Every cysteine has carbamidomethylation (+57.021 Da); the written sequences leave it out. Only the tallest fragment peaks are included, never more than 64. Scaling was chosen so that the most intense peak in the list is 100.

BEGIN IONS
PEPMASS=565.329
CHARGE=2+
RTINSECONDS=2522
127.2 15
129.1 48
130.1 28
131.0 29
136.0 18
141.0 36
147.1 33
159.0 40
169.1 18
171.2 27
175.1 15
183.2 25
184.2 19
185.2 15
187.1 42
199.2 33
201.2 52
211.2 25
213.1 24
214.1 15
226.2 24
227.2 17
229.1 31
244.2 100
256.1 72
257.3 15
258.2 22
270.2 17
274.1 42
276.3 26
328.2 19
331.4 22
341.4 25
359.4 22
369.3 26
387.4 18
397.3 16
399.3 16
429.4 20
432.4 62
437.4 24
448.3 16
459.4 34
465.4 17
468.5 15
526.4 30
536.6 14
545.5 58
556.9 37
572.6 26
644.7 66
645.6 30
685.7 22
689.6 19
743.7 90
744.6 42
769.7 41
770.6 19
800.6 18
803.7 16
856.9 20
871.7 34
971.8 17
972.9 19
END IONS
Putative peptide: GTDIVVLGVEK [99%]
Modified residues: none
Formula: C50H88N12O17
Calculated monoisotopic mass: 1128.6390 Da
Share of listed intensity explained: 39%
Backbone bonds with an ion: 8 of 10
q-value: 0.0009
Precursor neutral mass: 1128.643 Da
What each peak is: b2-H2O+ at 141.0 | y1+ at 147.1 | b2+ at 159.0 | b3-H2O+ at 256.1 | y2-H2O+ at 258.2 | b3+ at 274.1 | y2+ at 276.3 | a4+ at 359.4 | b4-H2O+ at 369.3 | b4+ at 387.4 | y4+ at 432.4 | b5-H2O+ at 468.5 | y5+ at 545.5 | y6+ at 644.7 | y6+ isotope at 645.6 | y7+ at 743.7 | y7+ isotope at 744.6 | y8+ at 856.9 | y9+ at 971.8

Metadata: The specimen is from Sus scrofa domesticus. Conditions of this sample: strain: Yorkshire; material: seminal plasma extracellular vesicles; extract: ultracentrifugation-isolated vesicles, urea lysis, FASP trypsin digest. The enzyme used for digestion was trypsin. Instrument: Orbitrap Fusion; fragmentation: HCD. Fragments were measured at unit resolution, so match them within 0.5 m/z.